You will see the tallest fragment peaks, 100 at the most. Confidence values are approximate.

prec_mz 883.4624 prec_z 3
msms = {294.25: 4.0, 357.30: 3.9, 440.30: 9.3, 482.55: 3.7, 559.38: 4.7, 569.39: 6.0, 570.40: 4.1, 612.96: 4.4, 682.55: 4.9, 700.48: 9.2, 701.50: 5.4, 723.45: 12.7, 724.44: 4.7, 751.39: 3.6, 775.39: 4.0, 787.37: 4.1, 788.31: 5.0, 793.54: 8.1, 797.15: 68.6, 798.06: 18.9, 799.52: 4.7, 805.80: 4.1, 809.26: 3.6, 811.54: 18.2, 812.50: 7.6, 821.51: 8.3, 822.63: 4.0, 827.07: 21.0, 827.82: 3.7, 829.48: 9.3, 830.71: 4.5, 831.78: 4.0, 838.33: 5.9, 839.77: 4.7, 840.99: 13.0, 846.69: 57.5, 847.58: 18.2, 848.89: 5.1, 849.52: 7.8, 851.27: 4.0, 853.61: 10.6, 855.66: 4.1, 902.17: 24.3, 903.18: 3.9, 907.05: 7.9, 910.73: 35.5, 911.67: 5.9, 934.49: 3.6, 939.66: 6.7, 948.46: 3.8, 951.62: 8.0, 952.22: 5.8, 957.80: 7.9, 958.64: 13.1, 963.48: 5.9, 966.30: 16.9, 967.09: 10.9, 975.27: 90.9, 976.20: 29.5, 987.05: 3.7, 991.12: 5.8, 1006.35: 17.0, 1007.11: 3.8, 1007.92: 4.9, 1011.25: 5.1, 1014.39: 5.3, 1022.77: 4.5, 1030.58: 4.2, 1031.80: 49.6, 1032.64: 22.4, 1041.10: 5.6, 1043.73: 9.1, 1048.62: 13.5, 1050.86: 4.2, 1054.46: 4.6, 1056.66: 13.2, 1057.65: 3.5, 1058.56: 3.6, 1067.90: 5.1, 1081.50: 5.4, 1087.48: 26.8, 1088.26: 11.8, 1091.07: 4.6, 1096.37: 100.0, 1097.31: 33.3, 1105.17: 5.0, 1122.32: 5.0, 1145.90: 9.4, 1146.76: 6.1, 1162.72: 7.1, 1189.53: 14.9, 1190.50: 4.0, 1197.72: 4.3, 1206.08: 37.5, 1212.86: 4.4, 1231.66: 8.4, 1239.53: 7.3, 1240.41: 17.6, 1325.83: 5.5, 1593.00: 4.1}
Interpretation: AVTSVELEQVPAVLGTDTDPNSIHR
Confidence in the match: 99%
Alternative assignments: none in contention
Molecular formula: C113H186N32O41 | Share of listed intensity explained: 47% | Backbone bonds with an ion: 14 of 24 | Measured neutral mass: 2647.365 Da | Residues whose order the peaks leave open: A1-V2, P11-A12, L14-T16, D17-T18, P20-R25
Annotation: b5-H2O at 440.30 | b12 2+ at 612.96 | b7 at 700.48 | b7 iso1 at 701.50 | y6 at 723.45 | y6 iso1 at 724.44 | y15 2+ at 797.15 | b8-H2O at 811.54 | b8-H2O iso1 at 812.50 | y23 3+ at 827.07 | b8 at 829.48 | y7 at 838.33 | y16 2+ at 846.69 | y17 2+ at 910.73 | b19 2+ at 963.48 | y18 2+ at 975.27 | y19 2+ at 1031.80 | y9 at 1054.46 | b10 at 1056.66 | b10 iso1 at 1057.65 | y20 2+ at 1096.37 | y21 2+ at 1145.90 | y22 2+ at 1189.53 | y12 at 1325.83 | y15 at 1593.00

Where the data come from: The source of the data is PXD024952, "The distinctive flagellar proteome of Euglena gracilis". This sample is of Euglena gracilis origin. The sample: strain: Z1; medium: Hutner's medium; material: flagellar fraction. Peptides were generated by digestion with trypsin. Acquired on LTQ Orbitrap Velos with CID. Fragment tolerance: 0.5 m/z.